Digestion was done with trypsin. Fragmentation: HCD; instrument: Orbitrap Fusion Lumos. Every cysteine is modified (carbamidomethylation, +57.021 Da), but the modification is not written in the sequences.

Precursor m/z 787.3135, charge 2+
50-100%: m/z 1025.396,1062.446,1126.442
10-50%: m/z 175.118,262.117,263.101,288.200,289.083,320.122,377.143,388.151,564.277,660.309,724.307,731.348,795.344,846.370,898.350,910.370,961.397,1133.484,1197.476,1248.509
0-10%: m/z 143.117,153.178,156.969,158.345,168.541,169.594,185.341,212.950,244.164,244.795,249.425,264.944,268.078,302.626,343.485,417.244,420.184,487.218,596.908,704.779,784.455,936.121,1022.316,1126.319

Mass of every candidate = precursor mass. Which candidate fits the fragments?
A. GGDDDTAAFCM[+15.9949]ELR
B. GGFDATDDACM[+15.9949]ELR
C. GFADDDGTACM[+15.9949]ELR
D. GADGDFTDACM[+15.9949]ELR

B fits best. Per candidate, the matched b and y ions number 5 for A, 12 for B, 6 for C and 7 for D.

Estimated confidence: near certain
Fragment annotation: 175.12 = y1, 262.12 = b3, 263.10 = int(FD), 288.20 = y2, 320.12 = int(GFD), 377.14 = b4, 417.24 = y3, 564.28 = y4, 660.31 = y5-CH4SO, 724.31 = y5, 731.35 = y6-CH4SO, 795.34 = y6, 846.37 = y7-CH4SO, 910.37 = y7, 961.40 = y8-CH4SO, 1025.40 = y8, 1062.45 = y9-CH4SO, 1126.44 = y9, 1133.48 = y10-CH4SO, 1197.48 = y10, 1248.51 = y11-CH4SO